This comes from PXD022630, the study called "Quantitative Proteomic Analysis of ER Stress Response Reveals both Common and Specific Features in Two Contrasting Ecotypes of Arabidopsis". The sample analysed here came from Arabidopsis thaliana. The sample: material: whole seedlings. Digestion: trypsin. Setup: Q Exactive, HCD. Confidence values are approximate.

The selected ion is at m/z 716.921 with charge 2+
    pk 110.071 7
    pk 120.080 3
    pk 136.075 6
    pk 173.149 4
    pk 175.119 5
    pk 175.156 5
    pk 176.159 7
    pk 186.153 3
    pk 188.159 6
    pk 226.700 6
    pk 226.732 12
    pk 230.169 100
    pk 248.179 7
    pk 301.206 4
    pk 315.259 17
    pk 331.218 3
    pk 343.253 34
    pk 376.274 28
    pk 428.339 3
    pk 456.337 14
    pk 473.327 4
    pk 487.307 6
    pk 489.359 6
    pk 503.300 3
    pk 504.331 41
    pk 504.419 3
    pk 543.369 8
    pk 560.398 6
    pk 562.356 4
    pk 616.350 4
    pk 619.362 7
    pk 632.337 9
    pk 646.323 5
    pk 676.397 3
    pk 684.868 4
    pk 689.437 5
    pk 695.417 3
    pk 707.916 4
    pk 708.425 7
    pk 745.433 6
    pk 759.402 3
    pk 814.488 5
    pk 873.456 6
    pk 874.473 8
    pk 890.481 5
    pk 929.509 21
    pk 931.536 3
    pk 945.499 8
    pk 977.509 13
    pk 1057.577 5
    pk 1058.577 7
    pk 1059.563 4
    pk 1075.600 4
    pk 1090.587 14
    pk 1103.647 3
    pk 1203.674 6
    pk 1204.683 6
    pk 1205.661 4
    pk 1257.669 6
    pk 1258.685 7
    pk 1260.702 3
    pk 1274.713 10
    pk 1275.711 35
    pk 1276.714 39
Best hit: [TMT6plex]-LLSGDVDQK[TMT6plex], firm, 99%
Modifications: a TMT 6/10/11-plex tag on the N-terminus and a TMT 6/10/11-plex tag on K9
Calculated mass: 1431.8339 Da
Backbone bonds with an ion: 6 of 8
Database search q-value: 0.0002
Neutral mass: 1431.827 Da
Stretches of unproven order: G4-V6
Marked peaks:
    pk 110.071 7 = n/a
    pk 120.080 3 = n/a
    pk 136.075 6 = n/a
    pk 173.149 4 = n/a
    pk 175.119 5 = n/a
    pk 175.156 5 = n/a
    pk 176.159 7 = n/a
    pk 186.153 3 = n/a
    pk 188.159 6 = n/a
    pk 226.700 6 = n/a
    pk 226.732 12 = n/a
    pk 230.169 100 = tag ion
    pk 248.179 7 = n/a
    pk 301.206 4 = n/a
    pk 315.259 17 = a1
    pk 331.218 3 = n/a
    pk 343.253 34 = b1
    pk 376.274 28 = y1
    pk 428.339 3 = a2
    pk 456.337 14 = b2
    pk 473.327 4 = n/a
    pk 487.307 6 = y2-NH3
    pk 489.359 6 = n/a
    pk 503.300 3 = n/a
    pk 504.331 41 = y2
    pk 504.419 3 = n/a
    pk 543.369 8 = b3
    pk 560.398 6 = n/a
    pk 562.356 4 = n/a
    pk 616.350 4 = n/a
    pk 619.362 7 = y3
    pk 632.337 9 = n/a
    pk 646.323 5 = n/a
    pk 676.397 3 = n/a
    pk 684.868 4 = n/a
    pk 689.437 5 = n/a
    pk 695.417 3 = n/a
    pk 707.916 4 = precursor-H2O 2+
    pk 708.425 7 = precursor-H2O 2+ isotope
    pk 745.433 6 = n/a
    pk 759.402 3 = n/a
    pk 814.488 5 = b6
    pk 873.456 6 = y6-NH3
    pk 874.473 8 = n/a
    pk 890.481 5 = y6
    pk 929.509 21 = b7
    pk 931.536 3 = n/a
    pk 945.499 8 = n/a
    pk 977.509 13 = y7
    pk 1057.577 5 = b8
    pk 1058.577 7 = n/a
    pk 1059.563 4 = n/a
    pk 1075.600 4 = n/a
    pk 1090.587 14 = y8
    pk 1103.647 3 = n/a
    pk 1203.674 6 = n/a
    pk 1204.683 6 = n/a
    pk 1205.661 4 = n/a
    pk 1257.669 6 = n/a
    pk 1258.685 7 = n/a
    pk 1260.702 3 = n/a
    pk 1274.713 10 = n/a
    pk 1275.711 35 = n/a
    pk 1276.714 39 = n/a